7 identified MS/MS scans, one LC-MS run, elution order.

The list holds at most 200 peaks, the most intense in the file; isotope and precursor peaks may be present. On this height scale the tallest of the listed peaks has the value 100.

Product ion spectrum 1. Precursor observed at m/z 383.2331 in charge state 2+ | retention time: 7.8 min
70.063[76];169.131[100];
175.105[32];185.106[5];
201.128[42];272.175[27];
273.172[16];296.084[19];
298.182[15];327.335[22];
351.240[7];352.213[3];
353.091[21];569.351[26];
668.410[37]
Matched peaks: y2 +PR 272.175 | y5 +TVP 569.351 | y6 +V 668.410 | b3 +PVT 298.182 | a2 169.131 | int. VT 201.128 | Imm-P 70.063
Rank 1: PVTVPPR (prob. 0.99)
Monoisotopic mass: 764.4545 Da; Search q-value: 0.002; Source protein: Uncharacterized protein LOC107964493 (LOC107964493, A0A7M7IG91); Residues the ladder does not order: V4-P5, P6-R7

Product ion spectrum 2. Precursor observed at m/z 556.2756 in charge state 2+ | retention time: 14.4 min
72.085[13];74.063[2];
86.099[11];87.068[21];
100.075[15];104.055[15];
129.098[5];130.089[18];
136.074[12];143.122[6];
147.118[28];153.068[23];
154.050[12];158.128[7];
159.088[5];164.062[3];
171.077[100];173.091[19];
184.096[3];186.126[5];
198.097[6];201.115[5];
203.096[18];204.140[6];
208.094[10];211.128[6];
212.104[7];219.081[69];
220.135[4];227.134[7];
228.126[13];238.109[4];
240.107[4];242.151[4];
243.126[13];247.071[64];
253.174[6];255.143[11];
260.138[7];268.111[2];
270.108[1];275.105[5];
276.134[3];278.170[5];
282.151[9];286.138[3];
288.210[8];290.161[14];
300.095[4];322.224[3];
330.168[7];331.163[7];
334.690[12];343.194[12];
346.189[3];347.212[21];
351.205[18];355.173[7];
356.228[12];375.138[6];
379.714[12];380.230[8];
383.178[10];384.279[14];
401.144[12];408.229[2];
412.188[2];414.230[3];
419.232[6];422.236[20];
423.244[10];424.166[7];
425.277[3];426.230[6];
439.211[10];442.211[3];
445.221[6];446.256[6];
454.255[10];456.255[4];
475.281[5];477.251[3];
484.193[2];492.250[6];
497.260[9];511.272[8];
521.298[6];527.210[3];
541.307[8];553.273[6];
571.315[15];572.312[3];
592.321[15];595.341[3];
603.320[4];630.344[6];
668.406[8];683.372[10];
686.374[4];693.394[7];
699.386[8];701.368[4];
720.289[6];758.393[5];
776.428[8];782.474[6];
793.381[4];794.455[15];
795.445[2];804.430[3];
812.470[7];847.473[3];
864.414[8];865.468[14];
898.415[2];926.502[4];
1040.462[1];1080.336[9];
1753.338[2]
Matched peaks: y1 +K 147.118 | y2 +G 204.140 | y3 +F 351.205 | y4 +A 422.236 | y5 +V 521.298 | y7 +TA 693.394 | y7++ 347.212 | y8 +T 794.455 | y9 +A 865.468 | b2 +DM 247.071 | y1-NH3 130.089 | y2-H2O 186.126 | y8-H2O 776.428 | y9-H2O 847.473 | b3-H2O 300.095 | b4-H2O 401.144 | a2 219.081 | int. AVA 242.151 | int. AFG 276.134 | int. TAVA 343.194 | Imm-M 104.055 | y4 M+1 423.244
Rank 1: DMATTAVAFGK (prob. 0.99)
Monoisotopic mass: 1110.5379 Da; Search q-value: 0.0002; Source protein: Uncharacterized protein LOC410520 (LOC410520, A0A7M7R6S7); Peptide ends: one end was not made by the enzyme; Residues the ladder does not order: D1-M2, T5-A6

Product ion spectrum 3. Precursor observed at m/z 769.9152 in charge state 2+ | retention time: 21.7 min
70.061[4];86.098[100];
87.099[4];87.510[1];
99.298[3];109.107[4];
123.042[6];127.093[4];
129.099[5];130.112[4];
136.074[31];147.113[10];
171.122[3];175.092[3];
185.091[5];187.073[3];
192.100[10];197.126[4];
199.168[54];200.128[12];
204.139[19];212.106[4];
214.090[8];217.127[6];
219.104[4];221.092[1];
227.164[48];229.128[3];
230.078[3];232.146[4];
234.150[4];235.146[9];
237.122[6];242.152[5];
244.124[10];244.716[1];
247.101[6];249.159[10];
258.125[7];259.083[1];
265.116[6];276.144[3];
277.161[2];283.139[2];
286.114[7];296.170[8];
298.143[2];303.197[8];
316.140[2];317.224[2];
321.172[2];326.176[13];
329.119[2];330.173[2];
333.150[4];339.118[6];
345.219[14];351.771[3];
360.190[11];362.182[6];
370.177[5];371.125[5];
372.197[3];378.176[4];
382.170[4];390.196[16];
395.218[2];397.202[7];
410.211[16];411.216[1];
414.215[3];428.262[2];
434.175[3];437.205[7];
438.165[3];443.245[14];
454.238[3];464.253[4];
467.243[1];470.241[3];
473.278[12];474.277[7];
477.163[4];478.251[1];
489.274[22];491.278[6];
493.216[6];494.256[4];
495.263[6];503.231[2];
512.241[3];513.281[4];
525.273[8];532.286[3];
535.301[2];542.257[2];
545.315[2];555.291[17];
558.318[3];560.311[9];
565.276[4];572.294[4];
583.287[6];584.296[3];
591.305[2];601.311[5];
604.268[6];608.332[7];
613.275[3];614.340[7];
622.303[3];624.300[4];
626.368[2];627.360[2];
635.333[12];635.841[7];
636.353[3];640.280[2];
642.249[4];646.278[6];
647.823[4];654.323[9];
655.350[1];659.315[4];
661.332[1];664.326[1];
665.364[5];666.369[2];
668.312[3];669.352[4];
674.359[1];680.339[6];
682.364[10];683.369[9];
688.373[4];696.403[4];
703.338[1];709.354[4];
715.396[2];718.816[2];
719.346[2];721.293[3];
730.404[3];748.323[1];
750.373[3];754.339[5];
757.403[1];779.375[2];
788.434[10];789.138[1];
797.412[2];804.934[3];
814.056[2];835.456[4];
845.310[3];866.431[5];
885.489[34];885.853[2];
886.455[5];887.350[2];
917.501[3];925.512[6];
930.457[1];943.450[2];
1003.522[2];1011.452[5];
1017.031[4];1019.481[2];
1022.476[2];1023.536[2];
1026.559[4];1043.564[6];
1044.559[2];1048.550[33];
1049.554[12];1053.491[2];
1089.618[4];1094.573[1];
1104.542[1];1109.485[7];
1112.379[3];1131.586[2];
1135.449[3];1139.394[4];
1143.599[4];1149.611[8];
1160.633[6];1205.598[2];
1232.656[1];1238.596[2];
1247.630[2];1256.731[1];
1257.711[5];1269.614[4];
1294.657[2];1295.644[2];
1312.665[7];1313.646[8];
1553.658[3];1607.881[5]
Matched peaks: y1 +K 147.113 | y2 +G 204.139 | y3 +V 303.197 | y4 +W 489.274 | y5 +A 560.311 | y7 +EV 788.434 | y8 +P 885.489 | y8++ 443.245 | y9 +Y 1048.550 | y10 +T 1149.611 | y11 +Y 1312.665 | b4 491.278 | y10-H2O 1131.586 | y11-H2O 1294.657 | y11-NH3 1295.644 | y11-H2O++ 647.823 | b4-H2O 473.278 | b5-H2O 636.353 | int. PEV 326.176 | int. PEVA 397.202 | int. AWVG 414.215 | int. PEVAW 583.287 | int. PEVAWV 682.364 | Imm-L/I 86.098 | Imm-Y 136.074 | Imm-L/I M+1 87.099 | b4-H2O M+1 474.277 | int. PEVAW M+1 584.296 | int. PEVAWV M+1 683.369 | y9 M+1 1049.554
Rank 1: IIYTYPEVAWVGK (prob. 0.99)
Monoisotopic mass: 1537.8181 Da; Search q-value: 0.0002; Source protein: Dihydrolipoyl dehydrogenase (LOC102655391, A0A7M7MTH1); Peptide ends: one end was not made by the enzyme; Residues the ladder does not order: E7-V8

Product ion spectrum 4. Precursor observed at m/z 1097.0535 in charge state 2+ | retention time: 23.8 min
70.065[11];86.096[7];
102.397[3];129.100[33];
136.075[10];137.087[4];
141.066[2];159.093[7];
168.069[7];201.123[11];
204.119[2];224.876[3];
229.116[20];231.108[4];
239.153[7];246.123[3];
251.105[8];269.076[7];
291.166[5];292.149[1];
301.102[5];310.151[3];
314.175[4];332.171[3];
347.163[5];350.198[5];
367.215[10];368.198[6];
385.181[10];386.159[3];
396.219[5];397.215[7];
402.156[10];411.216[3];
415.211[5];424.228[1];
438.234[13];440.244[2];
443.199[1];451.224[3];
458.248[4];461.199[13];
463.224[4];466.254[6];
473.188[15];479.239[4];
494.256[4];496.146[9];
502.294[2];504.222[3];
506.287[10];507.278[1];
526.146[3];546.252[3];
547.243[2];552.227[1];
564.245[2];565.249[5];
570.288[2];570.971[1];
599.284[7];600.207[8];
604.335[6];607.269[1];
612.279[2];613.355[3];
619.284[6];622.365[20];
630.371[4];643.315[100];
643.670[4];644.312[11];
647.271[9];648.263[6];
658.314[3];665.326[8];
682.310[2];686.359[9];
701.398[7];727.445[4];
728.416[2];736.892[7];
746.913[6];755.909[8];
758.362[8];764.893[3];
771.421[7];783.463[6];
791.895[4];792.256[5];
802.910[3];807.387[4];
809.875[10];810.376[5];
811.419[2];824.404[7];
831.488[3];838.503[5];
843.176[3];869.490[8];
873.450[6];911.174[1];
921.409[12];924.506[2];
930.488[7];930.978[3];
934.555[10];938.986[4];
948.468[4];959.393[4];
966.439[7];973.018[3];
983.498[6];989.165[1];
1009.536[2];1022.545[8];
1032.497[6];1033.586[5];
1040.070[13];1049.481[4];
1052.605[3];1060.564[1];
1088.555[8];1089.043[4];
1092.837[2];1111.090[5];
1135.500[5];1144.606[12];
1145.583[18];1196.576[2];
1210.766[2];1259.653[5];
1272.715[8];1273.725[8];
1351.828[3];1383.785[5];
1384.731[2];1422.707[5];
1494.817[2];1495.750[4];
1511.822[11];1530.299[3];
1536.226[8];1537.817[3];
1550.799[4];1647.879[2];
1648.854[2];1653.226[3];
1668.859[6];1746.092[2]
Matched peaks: y5 546.252 | y6 +P 643.315 | y7 +K 771.421 | y10 +PIY 1144.606 | y11 +K 1272.715 | y13++ +QQ 764.893 | b2 +DI 229.116 | b7 921.409 | b8 +K 1049.481 | b10 +PI 1259.653 | b11 +Y 1422.707 | b12 +K 1550.799 | b13 +P 1647.879 | b13++ 824.404 | b15++ +PD 930.488 | b17++ +IA 1022.545 | y12-NH3 1383.785 | y13-NH3 1511.822 | y13-H2O++ 755.909 | b4-H2O 461.199 | b5-H2O 647.271 | b8-NH3 1032.497 | b9-NH3++ 565.249 | a2 201.123 | prec-NH3++ 1088.555 | int. PDIA 397.215 | int. KPPD 438.234 | int. WQQ 443.199 | int. PPDIA 494.256 | Imm-P 70.065 | Imm-L/I 86.096 | Imm-Y 136.075 | Imm-W 159.093 | y6 M+1 644.312 | b15++ M+1 930.978 | prec-NH3++ M+1 1089.043 | y11 M+1 1273.725
Rank 1: DIYSWQQKPIYKPPDIAM (prob. 0.99)
Monoisotopic mass: 2192.0976 Da; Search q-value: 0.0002; Source protein: Phosphatidylinositol 4-kinase type 2 (LOC725812, A0A7M7IJZ0); Peptide ends: one end was not made by the enzyme; Residues the ladder does not order: D1-I2, Y3-W5, P9-I10, P14-D15, I16-A17

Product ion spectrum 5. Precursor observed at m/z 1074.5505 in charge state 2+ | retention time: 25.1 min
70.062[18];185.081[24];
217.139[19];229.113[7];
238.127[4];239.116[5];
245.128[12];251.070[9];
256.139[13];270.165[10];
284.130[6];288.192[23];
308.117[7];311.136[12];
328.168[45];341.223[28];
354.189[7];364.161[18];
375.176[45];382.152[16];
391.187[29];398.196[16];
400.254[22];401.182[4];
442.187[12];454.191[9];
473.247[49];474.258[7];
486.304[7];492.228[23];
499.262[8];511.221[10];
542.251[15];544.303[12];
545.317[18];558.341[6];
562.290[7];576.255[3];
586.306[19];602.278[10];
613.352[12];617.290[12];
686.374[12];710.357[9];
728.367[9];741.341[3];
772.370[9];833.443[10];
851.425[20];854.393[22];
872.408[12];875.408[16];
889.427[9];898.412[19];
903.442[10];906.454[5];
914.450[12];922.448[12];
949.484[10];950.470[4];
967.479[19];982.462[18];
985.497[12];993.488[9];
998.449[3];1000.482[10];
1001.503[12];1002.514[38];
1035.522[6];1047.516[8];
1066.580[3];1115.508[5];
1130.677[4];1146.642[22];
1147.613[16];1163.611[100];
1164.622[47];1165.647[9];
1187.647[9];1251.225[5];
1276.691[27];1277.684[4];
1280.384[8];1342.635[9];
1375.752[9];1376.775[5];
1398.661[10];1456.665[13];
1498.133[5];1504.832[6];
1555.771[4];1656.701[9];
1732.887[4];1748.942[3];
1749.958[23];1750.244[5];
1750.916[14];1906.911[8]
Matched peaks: y9 1066.580 | y10 +P 1163.611 | y11 +I 1276.691 | y12 +V 1375.752 | y13 +E 1504.832 | y15 +PF 1748.942 | y18++ +PSA 1002.514 | b9 872.408 | b10 +I 985.497 | y5-H2O 544.303 | y18-H2O++ 993.488 | b4-H2O 311.136 | b9-H2O 854.393 | b10-H2O 967.479 | b13-NH3 1342.635 | b14-NH3 1456.665 | int. PFEV 473.247 | Imm-P 70.062 | int. PFEV M+1 474.258 | y10 M+1 1164.622 | y11 M+1 1277.684 | y12 M+1 1376.775
Rank 1: GSPSAPFEVIPYNNLSSLQK (prob. 0.90)
Monoisotopic mass: 2147.0899 Da; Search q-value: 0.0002; Source protein: Ornithine aminotransferase, mitochondrial (410582, A0A7M7IW91); Peptide ends: one end was not made by the enzyme; Residues the ladder does not order: G1-S2, P3-A5, P6-F7, Y12-K20

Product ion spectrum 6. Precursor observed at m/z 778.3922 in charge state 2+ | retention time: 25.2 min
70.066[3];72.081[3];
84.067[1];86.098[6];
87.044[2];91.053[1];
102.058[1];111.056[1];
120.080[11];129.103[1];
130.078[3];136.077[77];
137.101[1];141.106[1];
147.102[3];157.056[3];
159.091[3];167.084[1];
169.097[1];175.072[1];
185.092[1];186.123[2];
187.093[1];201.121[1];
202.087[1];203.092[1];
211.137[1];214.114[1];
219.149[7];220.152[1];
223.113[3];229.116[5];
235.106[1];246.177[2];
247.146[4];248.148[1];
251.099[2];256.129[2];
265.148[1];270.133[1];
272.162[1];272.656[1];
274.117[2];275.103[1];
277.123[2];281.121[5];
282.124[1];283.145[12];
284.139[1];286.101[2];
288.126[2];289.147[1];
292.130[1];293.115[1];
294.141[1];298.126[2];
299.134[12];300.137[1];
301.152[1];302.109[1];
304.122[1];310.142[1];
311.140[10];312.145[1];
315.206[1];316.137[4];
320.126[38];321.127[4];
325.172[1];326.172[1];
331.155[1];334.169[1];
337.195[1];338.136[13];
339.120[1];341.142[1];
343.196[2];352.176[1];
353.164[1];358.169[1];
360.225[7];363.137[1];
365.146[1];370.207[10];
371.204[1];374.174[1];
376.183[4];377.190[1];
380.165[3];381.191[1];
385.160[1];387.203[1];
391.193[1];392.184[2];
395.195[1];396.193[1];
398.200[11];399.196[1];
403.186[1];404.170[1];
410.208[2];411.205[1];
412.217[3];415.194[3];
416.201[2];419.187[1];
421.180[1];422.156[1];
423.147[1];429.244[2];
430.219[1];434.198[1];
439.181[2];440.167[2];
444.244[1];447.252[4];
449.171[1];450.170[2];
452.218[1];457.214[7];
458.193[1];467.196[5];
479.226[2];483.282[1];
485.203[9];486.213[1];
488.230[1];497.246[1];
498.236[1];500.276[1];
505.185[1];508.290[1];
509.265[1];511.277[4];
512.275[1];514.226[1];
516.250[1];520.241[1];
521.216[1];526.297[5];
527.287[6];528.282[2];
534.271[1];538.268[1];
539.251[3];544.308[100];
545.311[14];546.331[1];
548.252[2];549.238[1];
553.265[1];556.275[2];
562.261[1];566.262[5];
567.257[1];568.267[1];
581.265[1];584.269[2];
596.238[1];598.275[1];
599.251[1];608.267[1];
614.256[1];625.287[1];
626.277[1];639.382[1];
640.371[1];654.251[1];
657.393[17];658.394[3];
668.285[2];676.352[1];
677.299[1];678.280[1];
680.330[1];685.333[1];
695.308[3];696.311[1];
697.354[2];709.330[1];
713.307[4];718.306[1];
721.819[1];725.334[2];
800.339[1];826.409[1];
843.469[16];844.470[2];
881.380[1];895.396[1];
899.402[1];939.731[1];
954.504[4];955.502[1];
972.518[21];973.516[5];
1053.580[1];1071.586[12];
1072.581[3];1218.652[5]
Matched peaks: y2 +VK 246.177 | y3 +N 360.225 | y4 +S 447.252 | y5 +P 544.308 | y6 +I 657.393 | y7 +W 843.469 | y8 +E 972.518 | y9 +V 1071.586 | y10 +F 1218.652 | b2 +SS 175.072 | b3 +Y 338.136 | b4 +F 485.203 | b5 +V 584.269 | b6 +E 713.307 | b7 +W 899.402 | y1-H2O 129.103 | y3-NH3 343.196 | y4-H2O 429.244 | y5-H2O 526.297 | y5-NH3 527.287 | y6-H2O 639.382 | y6-NH3 640.371 | y8-H2O 954.504 | y9-H2O 1053.580 | b3-H2O 320.126 | b4-H2O 467.196 | b5-H2O 566.262 | b6-H2O 695.308 | b7-H2O 881.380 | a3 310.142 | a4 457.214 | a5 556.275 | int. PS-H2O 167.084 | int. PS 185.092 | int. VE-CO 201.121 | int. FV-CO 219.149 | int. VE 229.116 | int. FV 247.146 | int. SY 251.099 | int. PSN-H2O 281.121 | int. YF-CO 283.145 | int. PSN 299.134 | int. SNV 301.152 | int. YF 311.140 | int. FVE 376.183 | int. PSNV 398.200 | int. YFV 410.208 | int. IPSN 412.217 | int. VEW 415.194 | int. SYFV 497.246 | int. VEWI 528.282 | int. YFVE 539.251 | int. FVEW 562.261 | Imm-P 70.066 | Imm-V 72.081 | Imm-L/I 86.098 | Imm-E 102.058 | Imm-F 120.080 | Imm-Y 136.077 | Imm-W 159.091 | int. FV-CO M+1 220.152 | int. FV M+1 248.148 | int. PSN-H2O M+1 282.124 | int. PSN M+1 300.137 | int. YF M+1 312.145 | b3-H2O M+1 321.127 | int. FVE M+1 377.190 | int. YFV M+1 411.205 | b4 M+1 486.213 | y5 M+1 545.311 | b5-H2O M+1 567.257 | y6 M+1 658.394 | b6-H2O M+1 696.311 | y7 M+1 844.470 | y8-H2O M+1 955.502 | y8 M+1 973.516 | y9 M+1 1072.581
Rank 1: SSYFVEWIPSNVK (prob. 0.99)
Monoisotopic mass: 1554.7718 Da; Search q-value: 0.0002; Source protein: Tubulin beta chain (LOC410559, A0A7M7MTG4); Peptide ends: one end was not made by the enzyme; Residues the ladder does not order: V12-K13

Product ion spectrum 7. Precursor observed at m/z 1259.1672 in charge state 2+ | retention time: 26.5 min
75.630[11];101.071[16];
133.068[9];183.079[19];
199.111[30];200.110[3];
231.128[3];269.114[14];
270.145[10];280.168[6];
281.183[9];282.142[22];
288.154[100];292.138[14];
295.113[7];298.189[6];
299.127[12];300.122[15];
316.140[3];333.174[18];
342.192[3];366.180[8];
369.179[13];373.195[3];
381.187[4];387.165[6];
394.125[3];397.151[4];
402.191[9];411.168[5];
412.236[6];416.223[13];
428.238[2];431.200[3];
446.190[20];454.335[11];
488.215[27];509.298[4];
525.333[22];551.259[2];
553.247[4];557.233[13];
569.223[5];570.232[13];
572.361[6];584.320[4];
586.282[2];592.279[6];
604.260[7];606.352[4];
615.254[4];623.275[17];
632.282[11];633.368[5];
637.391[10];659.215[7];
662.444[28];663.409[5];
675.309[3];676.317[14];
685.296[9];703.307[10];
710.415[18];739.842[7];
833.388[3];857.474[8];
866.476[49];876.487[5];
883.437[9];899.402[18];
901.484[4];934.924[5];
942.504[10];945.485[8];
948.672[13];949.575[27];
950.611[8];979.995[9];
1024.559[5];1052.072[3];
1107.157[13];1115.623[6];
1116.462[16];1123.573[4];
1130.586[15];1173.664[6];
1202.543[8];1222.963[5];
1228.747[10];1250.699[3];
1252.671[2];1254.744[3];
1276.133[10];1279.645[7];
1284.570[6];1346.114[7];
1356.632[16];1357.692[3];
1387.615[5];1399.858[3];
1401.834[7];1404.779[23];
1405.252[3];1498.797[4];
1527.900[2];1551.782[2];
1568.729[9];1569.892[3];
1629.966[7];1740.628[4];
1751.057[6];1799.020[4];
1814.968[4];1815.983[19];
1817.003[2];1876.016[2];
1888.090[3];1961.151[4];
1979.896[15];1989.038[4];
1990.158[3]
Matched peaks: y3 +PTA 288.154 | y4 +Q 416.223 | y9 949.575 | y13 1404.779 | y17 1814.968 | b4 446.190 | b5 +W 632.282 | b6 +A 703.307 | b8 +PV 899.402 | b14 1568.729 | b15++ +P 833.388 | b17 +PL 1876.016 | b18 +I 1989.038 | b20++ +IQ 1115.623 | y3-H2O 270.145 | b3-H2O 299.127 | b3-NH3 300.122 | b5-NH3 615.254 | b6-H2O 685.296 | b14-NH3 1551.782 | a1 101.071 | a6 675.309 | prec-NH3++ 1250.699 | int. EWA 387.165 | int. TEWA 488.215 | int. PDPPLI 633.368
Rank 1: QSTEWAPVTISRPDPPLIIQPTA (prob. 0.85)
Monoisotopic mass: 2516.3275 Da; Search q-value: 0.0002; Source protein: UPF0605 protein CG18335 (551347, A0A7M7R9H1); Peptide ends: one end was not made by the enzyme; Residues the ladder does not order: Q1-E4, P7-V8, T9-I10, S11-D14, P16-L17, P21-A23

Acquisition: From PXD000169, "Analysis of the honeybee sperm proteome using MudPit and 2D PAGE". Species of origin: Apis mellifera. Conditions of this sample: material: sperm; time: adult male, 2-3 weeks after emergence; method: MudPIT, strong cation exchange then C18, Agilent QTOF. Protease used: trypsin.